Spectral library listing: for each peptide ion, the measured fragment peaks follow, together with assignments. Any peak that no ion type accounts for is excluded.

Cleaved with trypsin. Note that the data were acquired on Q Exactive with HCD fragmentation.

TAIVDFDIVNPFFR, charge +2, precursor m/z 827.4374
(120.081 : 39) imm(F)
(145.097 : 33) a2
(157.133 : 4) int AI-CO
(173.092 : 100) b2
(175.119 : 22) y1
(185.129 : 4) int AI
(185.165 : 27) int IV-CO
(201.123 : 14) int DI-CO
(212.103 : 4) int NP
(213.160 : 13) int IV
(215.103 : 6) int VD
(217.134 : 5) int PF-CO
(229.118 : 6) int DI
(245.128 : 4) int PF
(263.103 : 5) int DF
(268.166 : 5) b3-H2O
(286.176 : 73) b3
(305.161 : 12) y2-NH3
(322.187 : 4) y2
(328.186 : 24) int IVD
(357.250 : 4) a4
(378.130 : 13) int DFD
(385.244 : 13) b4
(477.198 : 7) int VDFD
(482.262 : 5) b5-H2O
(549.281 : 13) y4-NH3
(566.308 : 37) y4
(663.323 : 6) y5-NH3
(680.351 : 39) y5
(779.421 : 33) y6
(892.504 : 41) y7
(1007.529 : 41) y8
(1154.601 : 43) y9
(1155.602 : 48) y9 iso1
(1269.624 : 64) y10
(1270.631 : 94) y10 iso1
(1368.691 : 43) y11
(1369.692 : 58) y11 iso1
Est. probability: 99%

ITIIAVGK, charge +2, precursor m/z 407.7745
(72.081 : 7) imm(V)
(74.061 : 6) imm(T)
(84.081 : 7) imm(K-NH3)
(86.097 : 100) imm(L/I)
(129.102 : 8) y1-H2O
(130.086 : 6) y1-NH3
(147.113 : 12) y1
(157.133 : 3) int IA-CO
(185.128 : 2) int IA
(186.123 : 2) y2-H2O
(187.144 : 19) a2
(197.128 : 3) b2-H2O
(199.180 : 9) int II-CO
(204.134 : 10) y2
(215.139 : 12) b2
(227.175 : 5) int II
(298.212 : 5) int IIA
(303.202 : 7) y3
(310.212 : 2) b3-H2O
(328.223 : 2) b3
(374.239 : 9) y4
(399.260 : 3) precursor-NH3²⁺
(487.323 : 7) y5
(600.408 : 8) y6
(701.456 : 5) y7
Est. probability: 99%